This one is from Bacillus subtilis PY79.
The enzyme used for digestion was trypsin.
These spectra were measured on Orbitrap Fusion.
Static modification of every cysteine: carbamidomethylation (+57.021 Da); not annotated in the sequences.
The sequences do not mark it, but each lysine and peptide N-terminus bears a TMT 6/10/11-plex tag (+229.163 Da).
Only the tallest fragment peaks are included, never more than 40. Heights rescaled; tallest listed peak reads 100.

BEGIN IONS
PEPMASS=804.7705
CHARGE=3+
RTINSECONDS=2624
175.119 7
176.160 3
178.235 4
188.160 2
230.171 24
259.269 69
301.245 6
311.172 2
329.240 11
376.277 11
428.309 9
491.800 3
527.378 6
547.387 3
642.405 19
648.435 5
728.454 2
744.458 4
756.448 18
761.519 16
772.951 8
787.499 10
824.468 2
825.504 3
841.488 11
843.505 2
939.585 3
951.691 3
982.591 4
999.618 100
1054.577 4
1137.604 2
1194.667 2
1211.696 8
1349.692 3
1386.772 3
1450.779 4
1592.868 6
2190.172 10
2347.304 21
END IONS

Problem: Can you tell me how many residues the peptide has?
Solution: Number of residues: 17.

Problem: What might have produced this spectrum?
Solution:
1. VVVDNPSNM[Oxidation]PDPQKIER [very high]

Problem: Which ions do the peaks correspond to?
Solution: 175.119 y1; 230.171 whole tag; 301.245 a1; 329.240 b1; 428.309 b2; 491.800 y6-NH3(2+); 527.378 b3; 642.405 b4; 728.454 a5; 756.448 b5; 825.504 int PQKIE; 982.591 y6-NH3; 999.618 y6; 1054.577 b8; 1194.667 y8-NH3; 1211.696 y8; 1349.692 b11-CH4SO; 1592.868 y12-CH4SO

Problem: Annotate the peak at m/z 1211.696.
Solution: What appears at m/z 1211.696 is y8, namely the last 8 residues (PDPQKIER), charge 1+.

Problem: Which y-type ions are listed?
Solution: y1, y6 and y8.